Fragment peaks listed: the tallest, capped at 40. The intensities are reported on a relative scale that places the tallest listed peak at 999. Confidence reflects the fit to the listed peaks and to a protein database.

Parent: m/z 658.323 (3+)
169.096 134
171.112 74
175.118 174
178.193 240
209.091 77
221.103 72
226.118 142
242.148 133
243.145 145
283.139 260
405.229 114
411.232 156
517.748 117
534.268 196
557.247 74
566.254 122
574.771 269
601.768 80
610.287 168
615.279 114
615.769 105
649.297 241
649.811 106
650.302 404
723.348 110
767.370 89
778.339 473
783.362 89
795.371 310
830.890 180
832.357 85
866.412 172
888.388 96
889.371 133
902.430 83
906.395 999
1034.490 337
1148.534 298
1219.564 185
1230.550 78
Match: VAAAAGSGPSPPGSPGHDRER (high, 90%)
Mods: none | Monoisotopic mass: 1971.9511 Da | Share of listed intensity explained: 16% | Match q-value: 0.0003 | Taxon: Homo sapiens | Order not fixed by the main ion series: V1-A2, G6-S7, G8-S14, P15-E20
What each peak is: b2 = 171.11, y1 = 175.12, b3 = 242.15, y14++ = 723.35, y16++ = 795.37, y17++ = 830.89, y7 = 866.41

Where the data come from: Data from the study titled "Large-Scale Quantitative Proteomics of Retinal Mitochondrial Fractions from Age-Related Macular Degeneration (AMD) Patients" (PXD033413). Organism of origin: Homo sapiens. Recorded for this sample: material: retinal pigment epithelium, organelle-enriched fraction; clinical group: early AMD (Minnesota Grading System stage 2). The protease here was trypsin. Source instrument: Orbitrap Fusion Lumos.